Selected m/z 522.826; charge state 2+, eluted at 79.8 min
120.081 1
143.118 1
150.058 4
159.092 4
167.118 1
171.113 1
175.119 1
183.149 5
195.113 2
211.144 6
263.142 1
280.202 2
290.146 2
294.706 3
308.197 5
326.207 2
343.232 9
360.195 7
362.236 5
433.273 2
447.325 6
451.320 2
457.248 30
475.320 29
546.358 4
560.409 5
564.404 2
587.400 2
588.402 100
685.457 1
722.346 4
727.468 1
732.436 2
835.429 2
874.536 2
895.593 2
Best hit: [+304.2071]-GILPPLM
Confidence: 0.99
Could also be: nothing close
Elemental formula: C43[13C]7H86N8[15N]2O11S
Calculated monoisotopic mass: 1043.6374 Da
Matched intensity: 81%
Bonds covered: 6 of 6
Protein: Mitochondrial nicotinamide adenine dinucleotide transporter SLC25A51 (Slc25a51, Q5HZI9)
Residues: 83-89
Taxon: Mus musculus
Neutral mass: 1043.637 Da
Order taken from the database: none
What each peak is: 588.402 b3+, 457.248 y4+, 475.320 b2+, 360.195 y3+, 447.325 a2+, 211.144 internal-LP, 362.236 b1+, 308.197 internal-LPP, 560.409 a3+, 183.149 internal-LP-CO, 150.058 y1+, 895.593 b6+, 195.113 internal-PP, 263.142 y2+, 685.457 b4+, 167.118 internal-PP-CO

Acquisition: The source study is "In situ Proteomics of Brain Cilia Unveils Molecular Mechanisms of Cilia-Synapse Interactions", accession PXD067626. The sample was sourced from Mus musculus. Sample conditions: extract: streptavidin-enriched biotinylated proteins; fraction: fraction 10. Proteolysis: trypsin. Ion dissociation was performed by HCD.